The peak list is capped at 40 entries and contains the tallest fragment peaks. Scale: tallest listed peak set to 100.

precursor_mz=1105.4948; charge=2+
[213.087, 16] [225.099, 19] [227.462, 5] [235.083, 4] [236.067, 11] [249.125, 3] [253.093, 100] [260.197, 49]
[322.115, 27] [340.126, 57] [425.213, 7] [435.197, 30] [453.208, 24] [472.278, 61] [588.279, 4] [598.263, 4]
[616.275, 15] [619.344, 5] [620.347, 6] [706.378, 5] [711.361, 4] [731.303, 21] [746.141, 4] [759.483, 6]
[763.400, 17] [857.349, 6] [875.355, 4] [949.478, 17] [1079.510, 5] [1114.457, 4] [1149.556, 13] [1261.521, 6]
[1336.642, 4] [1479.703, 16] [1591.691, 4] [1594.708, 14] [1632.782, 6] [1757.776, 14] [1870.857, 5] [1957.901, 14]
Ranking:
- DHSLYDGSWAEWGSFPDLK - confident, 99%
Chemical formula: C102H136N24O32 | Calculated mass: 2208.9752 Da | Matched intensity: 91% | From protein: 3-mercaptopyruvate sulfurtransferase (Pden_0631, A1AZP9) | Protein positions: 262-280 | Neutral mass: 2208.975 Da | Residues the ladder does not order: D1-H2, G7-S8, A10-E11, P16-D17, L18-K19
Explained peaks:
213.087	int. PD
225.099	a2
235.083	b2-H2O
253.093	b2
260.197	y2
322.115	b3-H2O
340.126	b3
425.213	a4
435.197	b4-H2O
453.208	b4
472.278	y4
588.279	a5
598.263	b5-H2O
616.275	b5
619.344	y5
706.378	y6
731.303	b6
763.400	y7
857.349	b8-H2O
875.355	b8
949.478	y8
1114.457	b10-H2O
1149.556	y10
1261.521	b11
1479.703	y13
1594.708	y14
1757.776	y15
1870.857	y16
1957.901	y17

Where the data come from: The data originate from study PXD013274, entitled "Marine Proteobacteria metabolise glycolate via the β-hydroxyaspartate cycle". Derived from Paracoccus denitrificans PD1222. Sample details: strain: PD1222; material: cells; time: mid-exponential phase; extract: SDS lysate, tryptic peptides (SP3). Peptides were produced with trypsin as the protease. These spectra were measured on Q Exactive.